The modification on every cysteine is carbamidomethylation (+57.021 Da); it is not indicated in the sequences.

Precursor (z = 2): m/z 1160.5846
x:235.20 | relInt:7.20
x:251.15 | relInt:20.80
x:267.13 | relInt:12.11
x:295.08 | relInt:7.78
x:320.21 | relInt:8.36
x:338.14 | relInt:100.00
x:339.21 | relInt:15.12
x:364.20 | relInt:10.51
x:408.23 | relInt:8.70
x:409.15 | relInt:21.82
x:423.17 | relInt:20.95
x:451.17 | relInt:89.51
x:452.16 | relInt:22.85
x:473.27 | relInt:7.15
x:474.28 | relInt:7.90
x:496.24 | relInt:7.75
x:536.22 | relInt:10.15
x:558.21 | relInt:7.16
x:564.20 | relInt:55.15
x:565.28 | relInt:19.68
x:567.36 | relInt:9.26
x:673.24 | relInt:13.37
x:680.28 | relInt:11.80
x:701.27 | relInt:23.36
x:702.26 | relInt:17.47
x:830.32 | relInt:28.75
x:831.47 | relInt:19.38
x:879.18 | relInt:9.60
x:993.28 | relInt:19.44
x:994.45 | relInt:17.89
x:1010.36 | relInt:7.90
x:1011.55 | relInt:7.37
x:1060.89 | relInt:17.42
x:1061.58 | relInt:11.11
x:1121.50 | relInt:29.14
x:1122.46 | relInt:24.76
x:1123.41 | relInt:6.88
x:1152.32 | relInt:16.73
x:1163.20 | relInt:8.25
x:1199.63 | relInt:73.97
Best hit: AEHLLHEYQPGAFFLASPHR
Estimated confidence: secure
Mods: none | Elemental formula: C108H154N30O28 | Precursor error: -0.1 ppm | Cleavages seen: 11 of 19 | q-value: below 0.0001 | Protein: Isochorismate synthase DhbC (dhbC, P45744) | Residues: 12-31 | Protein's organism: Bacillus subtilis | Residues the ladder does not order: A1-H3, P10-F14, P18-R20
Peak identities: 295.08 y(2)-17, 338.14 b(3), 409.15 y(3), 423.17 a(4), 451.17 b(4), 452.16 b(4) iso1, 496.24 y(4), 536.22 a(5), 564.20 b(5), 565.28 b(5) iso1, 567.36 y(5), 673.24 a(6), 680.28 y(6), 701.27 b(6), 830.32 b(7), 831.47 b(7) iso1, 879.18 y(15)^2+, 993.28 b(8), 1121.50 b(9), 1122.46 b(9) iso1, 1199.63 y(11)

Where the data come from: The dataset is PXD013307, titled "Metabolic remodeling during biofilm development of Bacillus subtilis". Sample organism: Bacillus subtilis subsp. subtilis NCIB 3610 = ATCC 6051 = DSM 10. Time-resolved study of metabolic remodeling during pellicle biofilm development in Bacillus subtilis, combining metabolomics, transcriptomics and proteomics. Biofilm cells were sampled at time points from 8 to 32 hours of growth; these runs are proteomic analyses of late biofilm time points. Cleaved with trypsin. Peptide fragmentation: HCD. Low-resolution MS/MS; allow 0.5 m/z on fragment masses.